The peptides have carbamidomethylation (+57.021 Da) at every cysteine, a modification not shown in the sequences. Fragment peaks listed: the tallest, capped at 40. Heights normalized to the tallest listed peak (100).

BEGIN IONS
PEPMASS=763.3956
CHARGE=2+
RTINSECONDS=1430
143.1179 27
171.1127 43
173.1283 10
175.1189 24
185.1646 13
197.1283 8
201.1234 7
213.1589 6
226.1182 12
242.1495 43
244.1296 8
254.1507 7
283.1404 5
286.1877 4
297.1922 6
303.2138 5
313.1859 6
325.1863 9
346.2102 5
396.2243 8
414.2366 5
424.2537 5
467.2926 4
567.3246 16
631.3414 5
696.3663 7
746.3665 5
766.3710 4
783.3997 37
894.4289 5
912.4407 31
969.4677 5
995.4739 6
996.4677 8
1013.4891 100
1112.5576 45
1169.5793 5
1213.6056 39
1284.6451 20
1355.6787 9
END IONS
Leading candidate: GLAATVTESETYKR (confidence 99%)
Modified residues: none | Chemical formula: C65H108N18O24 | Monoisotopic mass: 1524.7784 Da | Error: -1.1 ppm | Share of listed intensity explained: 86% | Backbone bonds with an ion: 11 of 13 | Protein: PH domain-containing protein (MMYC01_201782, A0A175VVQ1) | Organism: Madurella mycetomatis
Assigned peaks:
175.1189: y1+
303.2138: y2+
567.3246: y4+
696.3663: y5+
783.3997: y6+
912.4407: y7+
1013.4891: y8+
1112.5576: y9+
1213.6056: y10+
1284.6451: y11+
1355.6787: y12+
171.1127: b2+
242.1495: b3+
313.1859: b4+
414.2366: b5+
286.1877: y2-NH3+
766.3710: y6-NH3+
894.4289: y7-H2O+
995.4739: y8-H2O+
996.4677: y8-NH3+
396.2243: b5-H2O+
143.1179: a2+
173.1283: internal TV-CO
201.1234: internal TV
226.1182: internal AAT-H2O
244.1296: internal AAT

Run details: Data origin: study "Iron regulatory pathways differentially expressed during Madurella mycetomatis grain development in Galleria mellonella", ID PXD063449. Sample: Madurella mycetomatis. Sample details: strain: MM55; material: mycelia; treatment: iron limitation; time: 7 days; medium: iron-deplete yeast nitrogen base with glucose and glutamine, pH 6.5; extract: SDS lysate, FASP tryptic digest. The peptides result from digestion with trypsin. Fragmentation was carried out by HCD, with Q Exactive as the instrument.